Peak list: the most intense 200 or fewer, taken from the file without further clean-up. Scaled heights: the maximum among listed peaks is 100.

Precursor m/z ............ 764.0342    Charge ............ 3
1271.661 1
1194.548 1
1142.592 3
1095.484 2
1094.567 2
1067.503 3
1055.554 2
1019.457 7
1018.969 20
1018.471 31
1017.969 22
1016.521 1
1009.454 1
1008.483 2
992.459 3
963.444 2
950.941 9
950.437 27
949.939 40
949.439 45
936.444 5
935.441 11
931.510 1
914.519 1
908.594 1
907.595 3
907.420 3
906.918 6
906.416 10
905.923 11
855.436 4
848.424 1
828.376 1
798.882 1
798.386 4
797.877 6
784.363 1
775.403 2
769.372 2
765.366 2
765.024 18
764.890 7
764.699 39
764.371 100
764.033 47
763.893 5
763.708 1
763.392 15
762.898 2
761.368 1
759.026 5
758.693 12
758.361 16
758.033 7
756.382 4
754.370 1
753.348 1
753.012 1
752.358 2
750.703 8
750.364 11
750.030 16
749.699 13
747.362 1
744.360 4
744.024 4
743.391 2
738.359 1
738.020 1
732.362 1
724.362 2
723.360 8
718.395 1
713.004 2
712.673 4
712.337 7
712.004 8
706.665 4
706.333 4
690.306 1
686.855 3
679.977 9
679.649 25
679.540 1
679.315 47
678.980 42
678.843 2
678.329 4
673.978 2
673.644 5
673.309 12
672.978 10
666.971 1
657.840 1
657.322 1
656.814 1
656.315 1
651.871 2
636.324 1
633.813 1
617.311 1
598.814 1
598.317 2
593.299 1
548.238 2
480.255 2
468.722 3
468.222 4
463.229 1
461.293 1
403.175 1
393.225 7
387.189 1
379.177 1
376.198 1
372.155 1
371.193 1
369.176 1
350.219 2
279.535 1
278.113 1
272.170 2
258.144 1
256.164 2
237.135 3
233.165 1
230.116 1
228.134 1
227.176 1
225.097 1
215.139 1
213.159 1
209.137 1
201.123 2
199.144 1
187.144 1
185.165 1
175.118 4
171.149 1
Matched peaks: {"175.118": "y1 +R", "723.360": "y6", "935.441": "y8 +PD", "468.222": "y8^2", "1095.484": "y9 +C[Carbamidomethyl]", "548.238": "y9^2", "1194.548": "y10 +V", "797.877": "y13^2 +RPF", "905.923": "y15^2 +TD", "1017.969": "y17^2 +HS", "678.980": "y17^3", "1067.503": "y18^2 +V", "712.004": "y18^3", "256.164": "b2 +[Carbamyl]-LV", "393.225": "b3 +H", "480.255": "b4 +S", "598.317": "b10^2", "678.329": "b11^2 +C[Carbamidomethyl]", "784.363": "b13^2 +PD", "949.439": "b16^2 +C[Carbamidomethyl]GL", "376.198": "y3-NH3", "706.333": "y6-NH3", "1009.454": "y17-NH3^2", "758.033": "precursor-H2O^3", "758.361": "precursor-NH3^3", "764.033": "precursor^3", "225.097": "internal HS", "237.135": "internal VH", "468.722": "y8^2 isotope", "598.814": "b10^2 isotope", "679.315": "y17^3 isotope", "679.649": "y17^3 2nd isotope", "679.977": "y17^3 3rd isotope", "712.337": "y18^3 isotope", "712.673": "y18^3 2nd isotope", "713.004": "y18^3 3rd isotope", "724.362": "y6 isotope", "758.693": "precursor-NH3^3 isotope", "759.026": "precursor-NH3^3 2nd isotope", "764.371": "precursor^3 isotope", "764.699": "precursor^3 2nd isotope", "798.386": "y13^2 isotope", "798.882": "y13^2 2nd isotope", "936.444": "y8 isotope", "949.939": "b16^2 isotope", "950.437": "b16^2 2nd isotope", "950.941": "b16^2 3rd isotope", "1018.471": "y17^2 isotope", "1018.969": "y17^2 2nd isotope"}
Match: [Carbamyl]-LVHSTDRPFVC[Carbamidomethyl]PDC[Carbamidomethyl]GLAFR
How sure: very strong, 99%
Could also be: nothing close
Mods: carbamylation on the N-terminus, carbamidomethylation on C11 and carbamidomethylation on C14
Molecular formula: C99H152N30O29S2
Bonds covered: 11 of 18
Source protein: Zinc finger protein 579 (ZNF579, Q8NAF0)
Order not shown by the fragments: T5-D6, R7-F9, P12-D13, C14-L16, A17-F18

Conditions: Sample organism: Homo sapiens. Recorded for this sample: strain: U2OS; treatment: hydroxyurea; time: 2 h; extract: His10-SUMO-2 conjugate purification (denaturing). Protease used: trypsin. Fragmentation used: HCD.